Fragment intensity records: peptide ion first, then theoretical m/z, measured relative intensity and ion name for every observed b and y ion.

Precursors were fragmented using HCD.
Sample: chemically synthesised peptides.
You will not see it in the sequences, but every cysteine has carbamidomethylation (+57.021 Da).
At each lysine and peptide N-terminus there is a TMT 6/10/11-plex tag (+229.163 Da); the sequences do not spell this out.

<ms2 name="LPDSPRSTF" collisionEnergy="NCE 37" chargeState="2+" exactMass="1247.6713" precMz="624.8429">
<mz>166.086 267.134 343.254 440.307 448.264 453.719 491.780 510.267 542.303 555.334 607.320 642.366 694.352 809.379 906.432</mz>
<h>5 4 61 2 11 2 2 2 4 66 12 29 100 5 73</h>
<ion>"y1" "y2" "b1" "b2" "b6^2" "y8^2" "b7^2" "y4" "b8^2" "b3" "y5" "b4" "y6" "y7" "y8"</ion>
</ms2>

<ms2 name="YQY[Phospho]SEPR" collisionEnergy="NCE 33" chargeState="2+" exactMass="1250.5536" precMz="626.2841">
<mz>175.119 272.172 393.234 521.292 731.276 764.322 851.354 859.335 980.396 1077.449</mz>
<h>9 100 7 4 1 3 5 3 47 3</h>
<ion>"y1" "y2" "b1" "b2" "y5" "b3" "b4" "y6" "b5" "b6"</ion>
</ms2>

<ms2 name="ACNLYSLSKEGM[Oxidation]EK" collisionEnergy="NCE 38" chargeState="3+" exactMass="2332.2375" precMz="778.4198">
<mz>301.207 376.276 461.238 505.318 575.281 688.365 709.375 748.421 812.942 823.447 841.453 851.428 938.460 979.492 1051.544 1138.576</mz>
<h>100 100 60 60 100 100 20 30 30 30 10 60 50 10 20 20</h>
<ion>"b1" "y1" "b2" "y2" "b3" "b4" "y4" "b9^2" "b10^2" "y10^2" "b11^2" "b5" "b6" "b13^2" "b7" "b8"</ion>
</ms2>

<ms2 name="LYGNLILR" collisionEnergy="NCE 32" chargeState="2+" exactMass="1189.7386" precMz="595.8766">
<mz>175.119 288.203 343.254 401.287 506.318 514.371 563.339 628.414 677.382 685.436 790.466 848.499 903.550 1016.634</mz>
<h>100 8 50 4 17 4 8 3 68 22 88 57 58 27</h>
<ion>"y1" "y2" "b1" "y3" "b2" "y4" "b3" "y5" "b4" "y6" "b5" "y7" "b6" "b7"</ion>
</ms2>

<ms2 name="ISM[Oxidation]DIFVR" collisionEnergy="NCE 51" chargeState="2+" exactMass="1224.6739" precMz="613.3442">
<mz>175.119 274.187 343.254 421.256 430.286 534.340 649.367 692.349</mz>
<h>100 12 33 11 20 47 7 5</h>
<ion>"y1" "y2" "b1" "y3" "b2" "y4" "y5" "b4"</ion>
</ms2>